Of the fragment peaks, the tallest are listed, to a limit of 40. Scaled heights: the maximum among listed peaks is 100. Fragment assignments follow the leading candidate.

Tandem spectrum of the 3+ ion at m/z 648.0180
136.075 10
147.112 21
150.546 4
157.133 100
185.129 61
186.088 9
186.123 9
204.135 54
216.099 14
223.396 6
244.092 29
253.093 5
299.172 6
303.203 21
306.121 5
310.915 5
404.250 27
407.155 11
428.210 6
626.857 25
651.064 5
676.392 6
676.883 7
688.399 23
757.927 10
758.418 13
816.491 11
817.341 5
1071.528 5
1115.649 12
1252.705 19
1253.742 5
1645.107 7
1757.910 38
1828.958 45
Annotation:
157.13,a2
185.13,b2
204.14,y2
1828.96,y17
1757.91,y16
244.09,NE internal
404.25,y4
626.86,y12++
688.40,y7
303.20,y3
147.11,y1
1252.71,y12
216.10,NE-CO internal
1115.65,y11
407.16,NEY internal
816.49,y8
136.08,imm. Y
757.93,y14++
186.09,AN internal
186.12,y2-H2O
428.21,b4
676.39,y13++
299.17,b3
253.09,HD internal
Match: LANEYVHDAIKNAVTVGK
Assignment confidence: 99%
Elemental formula: C86H140N24O27; Mass error: +0.1 ppm; Explained intensity: 90%; Cleavages seen: 13 of 17; Measured neutral mass: 1941.032 Da

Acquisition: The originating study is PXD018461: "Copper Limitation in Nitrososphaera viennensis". Material from Nitrososphaera viennensis EN76 was analysed. The digesting enzyme was trypsin. Instrument used: Q Exactive Plus. Peaks come from MaxQuant's processed lists, in which most multiply charged fragments are given as 1+.